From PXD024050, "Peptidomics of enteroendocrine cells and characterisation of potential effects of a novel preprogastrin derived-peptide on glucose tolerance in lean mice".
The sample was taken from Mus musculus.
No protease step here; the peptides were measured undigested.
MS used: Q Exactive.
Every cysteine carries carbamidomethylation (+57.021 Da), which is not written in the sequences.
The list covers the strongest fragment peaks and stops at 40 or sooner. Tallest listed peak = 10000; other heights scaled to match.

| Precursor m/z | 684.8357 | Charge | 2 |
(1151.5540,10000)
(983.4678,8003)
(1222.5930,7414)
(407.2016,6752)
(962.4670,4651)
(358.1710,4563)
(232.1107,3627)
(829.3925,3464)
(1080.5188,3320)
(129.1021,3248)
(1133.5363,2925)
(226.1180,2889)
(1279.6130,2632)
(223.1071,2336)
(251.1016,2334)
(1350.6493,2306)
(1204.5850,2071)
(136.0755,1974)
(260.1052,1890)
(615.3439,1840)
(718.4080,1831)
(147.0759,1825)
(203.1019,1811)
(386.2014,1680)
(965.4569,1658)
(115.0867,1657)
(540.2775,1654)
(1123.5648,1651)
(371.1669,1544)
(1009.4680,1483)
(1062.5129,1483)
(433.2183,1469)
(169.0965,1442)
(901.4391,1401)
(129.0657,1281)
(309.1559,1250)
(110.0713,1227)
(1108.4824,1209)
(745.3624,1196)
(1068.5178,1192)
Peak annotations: 129.07: y2-H2O | 136.08: imm(Y) | 147.08: y2 | 169.10: int(PA) | 223.11: a2 | 226.12: int(GPA) | 251.10: b2 | 309.16: int(PGPG) | 386.20: y5 | 407.20: b3 | 540.28: y7 | 829.39: b9 | 962.47: y13 | 965.46: b11-H2O | 983.47: b11 | 1062.51: b12-H2O | 1080.52: b12 | 1123.56: a13 | 1133.54: b13-H2O | 1151.55: b13 | 1204.59: b14-H2O | 1222.59: b14 | 1279.61: b15
Peptide: SYRPGPGGGPGPAAGA
Certainty: 99%
Modified residues: none | Elemental formula: C59H89N19O19 | Precursor error: -1.0 ppm | Matched intensity: 69% | Cleavages seen: 8 of 15 | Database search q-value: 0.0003 | Source protein: Programmed cell death protein 6 (Pdcd6, P12815) | Protein positions: 5-20 | Species: Mus musculus